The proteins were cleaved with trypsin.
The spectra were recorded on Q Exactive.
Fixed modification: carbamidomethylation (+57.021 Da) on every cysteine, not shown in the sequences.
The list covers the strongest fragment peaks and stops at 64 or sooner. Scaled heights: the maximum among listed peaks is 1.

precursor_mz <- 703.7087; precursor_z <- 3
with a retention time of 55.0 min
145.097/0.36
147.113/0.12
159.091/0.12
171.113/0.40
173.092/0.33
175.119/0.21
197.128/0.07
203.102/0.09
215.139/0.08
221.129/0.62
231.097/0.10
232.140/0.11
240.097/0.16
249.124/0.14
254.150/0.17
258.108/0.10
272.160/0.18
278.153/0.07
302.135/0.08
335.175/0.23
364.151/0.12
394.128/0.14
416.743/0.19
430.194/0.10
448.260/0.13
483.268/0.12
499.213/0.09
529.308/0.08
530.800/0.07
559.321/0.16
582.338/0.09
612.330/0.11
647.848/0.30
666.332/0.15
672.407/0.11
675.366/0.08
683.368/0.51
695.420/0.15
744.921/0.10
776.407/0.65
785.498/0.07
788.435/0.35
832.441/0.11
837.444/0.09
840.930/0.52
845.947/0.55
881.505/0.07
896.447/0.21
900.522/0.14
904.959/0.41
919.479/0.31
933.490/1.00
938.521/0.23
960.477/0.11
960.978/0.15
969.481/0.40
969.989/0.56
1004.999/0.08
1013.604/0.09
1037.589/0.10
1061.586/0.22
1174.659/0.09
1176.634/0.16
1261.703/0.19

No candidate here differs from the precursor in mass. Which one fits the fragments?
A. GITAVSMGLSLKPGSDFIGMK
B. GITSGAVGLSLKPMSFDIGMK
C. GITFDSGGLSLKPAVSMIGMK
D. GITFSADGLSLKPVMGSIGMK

The answer is C, GITFDSGGLSLKPAVSMIGMK. A count of matched b and y ions gives 9 for A, 8 for B, 16 for C and 9 for D.

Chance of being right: 0.99
Ions assigned: 147.113 -> y1, 171.113 -> b2, 254.150 -> b3-H2O, 272.160 -> b3, 278.153 -> y2, 335.175 -> y3, 364.151 -> int TFD, 448.260 -> y4, 666.332 -> y6, 744.921 -> y15^2, 788.435 -> y16^2, 837.444 -> y17-NH3^2, 845.947 -> y17^2, 919.479 -> y18^2, 933.490 -> y9, 1061.586 -> y10, 1174.659 -> y11, 1176.634 -> b12, 1261.703 -> y12